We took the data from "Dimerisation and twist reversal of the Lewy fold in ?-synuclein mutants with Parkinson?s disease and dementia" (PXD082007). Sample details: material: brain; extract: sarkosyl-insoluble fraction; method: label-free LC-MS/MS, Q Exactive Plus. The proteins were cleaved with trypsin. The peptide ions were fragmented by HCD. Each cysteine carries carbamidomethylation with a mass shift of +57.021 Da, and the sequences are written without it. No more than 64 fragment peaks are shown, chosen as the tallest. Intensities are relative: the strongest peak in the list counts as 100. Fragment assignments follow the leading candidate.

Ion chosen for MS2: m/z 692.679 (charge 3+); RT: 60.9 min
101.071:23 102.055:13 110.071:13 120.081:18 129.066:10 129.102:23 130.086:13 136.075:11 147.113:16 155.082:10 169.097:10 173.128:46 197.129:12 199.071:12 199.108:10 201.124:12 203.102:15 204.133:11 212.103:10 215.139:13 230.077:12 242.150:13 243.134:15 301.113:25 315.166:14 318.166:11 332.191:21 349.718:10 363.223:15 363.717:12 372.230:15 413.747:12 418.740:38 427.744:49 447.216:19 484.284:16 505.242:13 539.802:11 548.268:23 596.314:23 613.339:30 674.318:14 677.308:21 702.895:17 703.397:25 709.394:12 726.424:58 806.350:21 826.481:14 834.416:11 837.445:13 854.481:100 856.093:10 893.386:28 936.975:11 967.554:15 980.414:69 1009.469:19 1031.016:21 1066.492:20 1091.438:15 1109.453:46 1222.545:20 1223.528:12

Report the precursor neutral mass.
Applying (m/z − 1.00728) × 3 yields 2075.015 Da.

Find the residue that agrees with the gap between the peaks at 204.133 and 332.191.
That is a gap of 128.058, so it matches glutamine (Q) (residue mass 128.059).

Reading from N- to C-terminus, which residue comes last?
That is lysine (K).

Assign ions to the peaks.
101.071 a1; 102.055 imm(E); 129.066 internal GA; 129.102 y1-H2O; 130.086 y1-NH3; 147.113 y1; 204.133 y2; 215.139 internal IE-CO; 242.150 b2; 243.134 internal IE; 301.113 internal DQG; 315.166 y3-NH3; 332.191 y3; 363.717 b7++; 418.740 b8-H2O++; 427.744 b8++; 447.216 y4; 484.284 b9++; 539.802 b10-H2O++; 548.268 y5; 596.314 b6-NH3; 613.339 b6; 677.308 y6; 709.394 b7-NH3; 726.424 b7; 806.350 y7; 826.481 a8; 837.445 b8-NH3; 854.481 b8; 893.386 y8; 967.554 b9; 980.414 y9; 1091.438 y10-H2O; 1109.453 y10; 1222.545 y11

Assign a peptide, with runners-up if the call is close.
1) QLRSGALQIESSEETDQGK [very high]